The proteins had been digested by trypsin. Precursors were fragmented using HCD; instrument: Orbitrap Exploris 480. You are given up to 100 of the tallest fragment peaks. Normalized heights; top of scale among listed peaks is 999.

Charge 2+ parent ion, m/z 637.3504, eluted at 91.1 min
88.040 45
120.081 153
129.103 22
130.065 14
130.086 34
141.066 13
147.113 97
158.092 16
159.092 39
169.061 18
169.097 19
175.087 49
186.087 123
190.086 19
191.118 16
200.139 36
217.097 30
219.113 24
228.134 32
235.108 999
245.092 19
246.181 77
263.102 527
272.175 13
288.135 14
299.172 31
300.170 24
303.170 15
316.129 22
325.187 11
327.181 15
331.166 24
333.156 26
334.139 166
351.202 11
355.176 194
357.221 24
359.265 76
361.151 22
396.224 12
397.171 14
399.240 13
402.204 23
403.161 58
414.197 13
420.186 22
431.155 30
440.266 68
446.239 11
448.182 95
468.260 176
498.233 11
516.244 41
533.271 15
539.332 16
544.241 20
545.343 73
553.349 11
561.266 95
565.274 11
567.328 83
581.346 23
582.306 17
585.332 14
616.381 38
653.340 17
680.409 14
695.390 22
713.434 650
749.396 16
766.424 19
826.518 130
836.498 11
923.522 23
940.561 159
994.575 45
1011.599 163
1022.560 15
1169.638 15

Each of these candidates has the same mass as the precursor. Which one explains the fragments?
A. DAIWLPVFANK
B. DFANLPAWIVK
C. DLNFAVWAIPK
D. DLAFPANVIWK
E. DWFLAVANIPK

Answer B: DFANLPAWIVK. Matched b and y ions by option: 1 for A, 14 for B, 4 for C, 2 for D and 1 for E.

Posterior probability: 99%
Fragment annotation: 147.11: y1 | 246.18: y2 | 359.27: y3 | 545.34: y4 | 616.38: y5 | 713.43: y6 | 357.22: y6++ | 826.52: y7 | 940.56: y8 | 1011.60: y9 | 263.10: b2 | 334.14: b3 | 448.18: b4 | 561.27: b5 | 129.10: y1-H2O | 130.09: y1-NH3 | 994.58: y9-NH3 | 245.09: b2-H2O | 316.13: b3-H2O | 431.16: b4-NH3 | 544.24: b5-NH3 | 88.04: a1 | 235.11: a2 | 420.19: a4 | 533.27: a5 | 158.09: int. AN-CO | 169.10: int. PA | 186.09: int. AN | 191.12: int. FA-CO | 200.14: int. NL-CO | 219.11: int. FA | 228.13: int. NL | 272.18: int. WI-CO | 299.17: int. ANL | 300.17: int. WI | 325.19: int. NLP | 333.16: int. FAN | 355.18: int. PAW | 396.22: int. ANLP | 399.24: int. WIV | 446.24: int. FANL | 468.26: int. LPAW | 567.33: int. PAWIV | 120.08: imm F | 159.09: imm W